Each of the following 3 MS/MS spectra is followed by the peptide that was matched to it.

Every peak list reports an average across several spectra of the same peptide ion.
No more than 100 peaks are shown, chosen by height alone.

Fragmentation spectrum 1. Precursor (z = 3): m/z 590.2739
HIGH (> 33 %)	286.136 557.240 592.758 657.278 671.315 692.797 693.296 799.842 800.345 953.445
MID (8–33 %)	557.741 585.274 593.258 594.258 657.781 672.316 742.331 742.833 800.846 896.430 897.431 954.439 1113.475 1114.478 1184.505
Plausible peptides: {"GLDVAEAC(cam)GPQPFHDR": "99%"}
Elemental formula: C75H113N23O25S | Monoisotopic mass: 1767.7999 Da | Bonds covered: 9 of 15
Fragment annotation: 286.136 -> b3, 557.240 -> y9 2+, 557.741 -> y9 2+ isotope, 585.274 -> b6, 592.758 -> y10 2+, 593.258 -> y10 2+ isotope, 657.278 -> y11 2+, 657.781 -> y11 2+ isotope, 671.315 -> y5, 672.316 -> y5 isotope, 692.797 -> y12 2+, 693.296 -> y12 2+ isotope, 742.331 -> y13 2+, 742.833 -> y13 2+ isotope, 799.842 -> y14 2+, 800.345 -> y14 2+ isotope, 800.846 -> y14 2+ 2nd isotope, 896.430 -> y7, 897.431 -> y7 isotope, 953.445 -> y8, 954.439 -> y8 isotope, 1113.475 -> y9, 1114.478 -> y9 isotope, 1184.505 -> y10

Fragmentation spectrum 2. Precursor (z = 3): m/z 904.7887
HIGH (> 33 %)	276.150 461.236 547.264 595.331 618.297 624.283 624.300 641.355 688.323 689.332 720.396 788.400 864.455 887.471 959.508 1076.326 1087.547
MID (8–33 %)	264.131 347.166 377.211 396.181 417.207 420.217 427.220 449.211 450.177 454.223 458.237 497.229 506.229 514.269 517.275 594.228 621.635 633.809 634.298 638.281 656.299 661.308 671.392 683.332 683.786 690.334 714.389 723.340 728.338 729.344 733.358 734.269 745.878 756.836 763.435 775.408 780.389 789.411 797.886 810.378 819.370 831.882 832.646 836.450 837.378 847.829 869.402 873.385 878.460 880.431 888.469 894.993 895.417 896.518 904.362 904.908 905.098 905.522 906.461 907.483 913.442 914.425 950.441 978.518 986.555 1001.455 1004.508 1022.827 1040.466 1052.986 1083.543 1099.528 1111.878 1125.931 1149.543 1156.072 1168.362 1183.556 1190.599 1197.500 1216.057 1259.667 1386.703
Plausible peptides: {"GGYAVGAFNVYNLEGIEAVVAAAEAEK": "90%"}
Elemental formula: C122H186N30O40 | Monoisotopic mass: 2711.3443 Da | Bonds covered: 11 of 26
Fragment annotation: 276.150 -> y2, 547.264 -> y5, 618.297 -> y6, 689.332 -> y7, 690.334 -> y7 isotope, 723.340 -> b8, 788.400 -> y8, 789.411 -> y8 isotope, 819.370 -> b9-H2O, 837.378 -> b9, 880.431 -> y17-NH3 2+, 887.471 -> y9, 888.469 -> y9 isotope, 1087.547 -> y11, 1099.528 -> b11, 1386.703 -> y14

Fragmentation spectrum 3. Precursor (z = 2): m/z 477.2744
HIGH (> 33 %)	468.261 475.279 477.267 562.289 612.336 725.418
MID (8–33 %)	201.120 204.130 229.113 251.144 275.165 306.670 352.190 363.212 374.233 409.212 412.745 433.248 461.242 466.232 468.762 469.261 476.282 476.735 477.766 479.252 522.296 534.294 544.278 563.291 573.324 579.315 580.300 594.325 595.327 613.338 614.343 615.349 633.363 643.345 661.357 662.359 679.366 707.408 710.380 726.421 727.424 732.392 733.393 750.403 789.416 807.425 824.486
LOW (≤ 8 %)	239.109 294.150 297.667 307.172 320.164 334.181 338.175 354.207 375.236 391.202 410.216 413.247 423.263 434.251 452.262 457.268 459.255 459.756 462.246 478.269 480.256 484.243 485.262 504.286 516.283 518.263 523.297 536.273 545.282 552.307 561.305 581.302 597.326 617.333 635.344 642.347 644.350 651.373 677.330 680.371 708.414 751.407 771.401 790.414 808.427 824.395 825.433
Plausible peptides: {"EVLHTVAGK": "99%"}
Elemental formula: C42H72N12O13 | Monoisotopic mass: 952.5342 Da | Bonds covered: 8 of 8
Fragment annotation: 201.120 -> a2, 204.130 -> y2, 229.113 -> b2, 239.109 -> internal HT, 251.144 -> internal LH, 275.165 -> y3, 297.667 -> y6-H2O 2+, 306.670 -> y6 2+, 307.172 -> y6 2+ isotope, 320.164 -> internal HTV-H2O, 334.181 -> internal LHT-H2O, 338.175 -> internal HTV, 352.190 -> internal LHT, 354.207 -> y7-H2O 2+, 363.212 -> y7 2+, 374.233 -> y4, 375.236 -> y4 isotope, 409.212 -> internal HTVA, 410.216 -> internal HTVA isotope, 412.745 -> y8 2+, 413.247 -> y8 2+ isotope, 457.268 -> y5-H2O, 461.242 -> b4-H2O, 462.246 -> b4-H2O isotope, 468.261 -> precursor-H2O 2+, 468.762 -> precursor-H2O 2+ isotope, 469.261 -> precursor-H2O 2+ 2nd isotope, 475.279 -> y5, 476.282 -> y5 isotope, 477.267 -> precursor 2+, 477.766 -> precursor 2+ isotope, 478.269 -> precursor 2+ 2nd isotope, 479.252 -> b4, 480.256 -> b4 isotope, 552.307 -> a5, 562.289 -> b5-H2O, 563.291 -> b5-H2O isotope, 580.300 -> b5, 581.302 -> b5 isotope, 594.325 -> y6-H2O, 595.327 -> y6-H2O isotope, 612.336 -> y6, 613.338 -> y6 isotope, 614.343 -> y6 2nd isotope, 651.373 -> a6, 661.357 -> b6-H2O, 662.359 -> b6-H2O isotope, 679.366 -> b6, 680.371 -> b6 isotope, 707.408 -> y7-H2O, 708.414 -> y7-H2O isotope, 725.418 -> y7, 726.421 -> y7 isotope, 727.424 -> y7 2nd isotope, 732.392 -> b7-H2O, 733.393 -> b7-H2O isotope, 750.403 -> b7, 751.407 -> b7 isotope, 789.416 -> b8-H2O, 790.414 -> b8-H2O isotope, 807.425 -> b8, 808.427 -> b8 isotope, 824.486 -> y8

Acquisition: Sample from Zea mays. These are CID spectra.